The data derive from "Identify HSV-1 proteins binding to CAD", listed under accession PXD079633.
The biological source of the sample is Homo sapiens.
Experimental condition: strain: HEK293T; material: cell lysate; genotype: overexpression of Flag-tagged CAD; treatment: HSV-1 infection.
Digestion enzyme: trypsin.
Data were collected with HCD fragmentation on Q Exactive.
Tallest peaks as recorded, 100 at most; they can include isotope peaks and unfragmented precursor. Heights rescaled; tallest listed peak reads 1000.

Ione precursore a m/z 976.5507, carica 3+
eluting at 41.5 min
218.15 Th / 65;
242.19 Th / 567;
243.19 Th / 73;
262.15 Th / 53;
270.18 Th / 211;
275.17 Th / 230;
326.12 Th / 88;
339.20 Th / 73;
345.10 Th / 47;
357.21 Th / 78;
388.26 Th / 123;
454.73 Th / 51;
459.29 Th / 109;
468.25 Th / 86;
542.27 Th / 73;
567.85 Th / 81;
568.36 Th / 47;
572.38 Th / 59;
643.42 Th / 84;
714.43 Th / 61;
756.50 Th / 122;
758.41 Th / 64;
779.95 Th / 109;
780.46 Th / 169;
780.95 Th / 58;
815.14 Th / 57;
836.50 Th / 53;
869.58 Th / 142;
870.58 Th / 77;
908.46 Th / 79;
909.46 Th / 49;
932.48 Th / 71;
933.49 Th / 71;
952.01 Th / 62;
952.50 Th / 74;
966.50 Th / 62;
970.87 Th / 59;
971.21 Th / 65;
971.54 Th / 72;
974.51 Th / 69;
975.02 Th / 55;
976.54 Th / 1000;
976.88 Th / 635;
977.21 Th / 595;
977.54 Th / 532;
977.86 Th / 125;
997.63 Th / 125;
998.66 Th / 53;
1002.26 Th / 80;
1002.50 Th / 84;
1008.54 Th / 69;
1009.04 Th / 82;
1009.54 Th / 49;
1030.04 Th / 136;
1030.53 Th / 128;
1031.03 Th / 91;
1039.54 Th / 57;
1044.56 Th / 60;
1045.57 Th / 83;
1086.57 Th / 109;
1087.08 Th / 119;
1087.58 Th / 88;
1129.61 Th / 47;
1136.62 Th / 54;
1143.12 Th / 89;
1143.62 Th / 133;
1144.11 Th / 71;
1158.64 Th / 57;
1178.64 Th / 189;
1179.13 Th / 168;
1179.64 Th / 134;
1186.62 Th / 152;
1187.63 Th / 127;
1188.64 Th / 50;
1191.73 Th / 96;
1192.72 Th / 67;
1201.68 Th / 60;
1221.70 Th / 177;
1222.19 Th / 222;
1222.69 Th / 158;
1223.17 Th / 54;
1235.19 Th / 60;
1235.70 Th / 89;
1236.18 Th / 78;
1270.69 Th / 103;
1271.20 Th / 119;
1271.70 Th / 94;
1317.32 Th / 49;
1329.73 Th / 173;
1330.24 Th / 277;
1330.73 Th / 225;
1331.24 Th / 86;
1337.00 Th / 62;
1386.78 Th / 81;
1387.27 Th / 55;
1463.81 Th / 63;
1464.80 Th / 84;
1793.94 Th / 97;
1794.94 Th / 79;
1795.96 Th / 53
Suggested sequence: (cam)-VLSEPNPRPVFGIC(cam)LGHQLLALAIGAK (confidence 75%) / something else (confidence 25%)
Neutral mass: 2926.630 Da
Annotation:
242.19,a2+
1330.24,y25++ M+1
275.17,y3+
1330.73,y25++ M+2
270.18,b2+
1178.64,b21++
1221.70,y23++
1329.73,y25++
1179.13,b21++ M+1
869.58,y9+
1030.04,b18++
1179.64,b21++ M+2
1143.62,b20++ M+1
1030.53,b18++ M+1
997.63,y10+
388.26,y4+
756.50,y8+
1087.08,b19++ M+1
1271.20,b23++ M+1
459.29,y5+
1086.57,b19++
1270.69,b23++
1793.94,b16+
1191.73,y12+
1271.70,b23++ M+2
1031.03,b18++ M+2
1235.70,b22++ M+1
1143.12,b20++
1087.58,b19++ M+2
1331.24,y25++ M+3
468.25,b4-H2O+
643.42,y7+
567.85,y11++
1794.94,b16+ M+1
357.21,b3+
870.58,y9+ M+1
243.19,a2+ M+1
339.20,b3-H2O+
971.54,p-NH3+++ M+2
1144.11,b20++ M+2
933.49,b8-NH3+
932.48,b8-H2O+
1192.72,y12+ M+1
218.15,y2+
971.21,p-NH3+++ M+1
1463.81,b13+
1235.19,b22++
572.38,y6+
970.87,p-NH3+++
1795.96,b16+ M+2
568.36,y11++ M+1
1129.61,b10-NH3+